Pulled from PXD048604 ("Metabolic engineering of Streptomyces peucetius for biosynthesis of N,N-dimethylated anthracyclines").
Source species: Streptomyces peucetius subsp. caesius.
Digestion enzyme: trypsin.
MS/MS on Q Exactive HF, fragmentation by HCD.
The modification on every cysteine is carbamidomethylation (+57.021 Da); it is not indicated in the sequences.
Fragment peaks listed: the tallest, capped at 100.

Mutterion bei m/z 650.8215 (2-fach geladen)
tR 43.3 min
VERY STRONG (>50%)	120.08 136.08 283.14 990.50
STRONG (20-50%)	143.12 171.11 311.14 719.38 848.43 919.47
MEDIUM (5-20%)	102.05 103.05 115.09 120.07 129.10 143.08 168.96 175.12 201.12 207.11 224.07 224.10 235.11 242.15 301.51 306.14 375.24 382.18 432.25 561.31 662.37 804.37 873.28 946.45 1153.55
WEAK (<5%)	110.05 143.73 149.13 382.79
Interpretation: FYAAEGTWTVR, probability 0.99
Modified residues: none
Molecular formula: C61H85N15O17
Bond coverage: 9 of 10
Protein: DUF1416 domain-containing protein (OGH68_16880, A0ABY6I7M4)
Peak annotations:
immonium E	102.05
internal AA-CO	115.09
immonium F	120.08
immonium Y	136.08
internal AA	143.08
y1	175.12
internal TV	201.12
internal YA-CO	207.11
internal YA	235.11
a2	283.14
internal YAA	306.14
b2	311.14
y3	375.24
b3	382.18
y4	561.31
y5	662.37
y6	719.38
y7	848.43
y8	919.47
y9	990.50
y10	1153.55